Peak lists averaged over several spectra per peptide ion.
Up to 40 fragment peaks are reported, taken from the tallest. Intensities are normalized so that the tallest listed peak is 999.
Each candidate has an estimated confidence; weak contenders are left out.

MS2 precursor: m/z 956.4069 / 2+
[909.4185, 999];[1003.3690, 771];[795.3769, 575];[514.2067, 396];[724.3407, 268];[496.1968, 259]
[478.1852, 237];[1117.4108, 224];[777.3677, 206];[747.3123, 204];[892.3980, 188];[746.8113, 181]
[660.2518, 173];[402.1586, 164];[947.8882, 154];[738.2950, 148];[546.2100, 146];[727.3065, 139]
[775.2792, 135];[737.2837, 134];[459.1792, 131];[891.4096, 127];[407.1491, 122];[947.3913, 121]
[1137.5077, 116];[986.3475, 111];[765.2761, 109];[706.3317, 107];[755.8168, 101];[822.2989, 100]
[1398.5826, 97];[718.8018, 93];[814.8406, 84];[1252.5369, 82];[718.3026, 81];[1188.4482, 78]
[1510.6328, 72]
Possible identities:
1) EPESAPLANPMDNSGYGY | very high
Modifications: none
Monoisotopic mass: 1910.7993 Da
Bond coverage: 9 of 17
Matched peaks: y3 +YGY = 402.16, y4 +G = 459.18, y5 +S = 546.21, y6 +N = 660.25, y7 +D = 775.28, y9 +PM = 1003.37, y10 +N = 1117.41, y11 +A = 1188.45, y13 +PL = 1398.58, b5 = 514.21, b7 +PL = 724.34, b8 +A = 795.38, b9 +N = 909.42, b11 +PM = 1137.51, b12 +D = 1252.54, b15 +NSG = 1510.63, y9-NH3 = 986.35, b5-H2O = 496.20, b7-H2O = 706.33, b8-H2O = 777.37, b9-H2O = 891.41, b9-NH3 = 892.40, prec-H2O^2 = 947.39, prec-NH3^2 = 947.89

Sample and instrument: The sample analysed here came from Zea mays. For these spectra the fragmentation method was CID.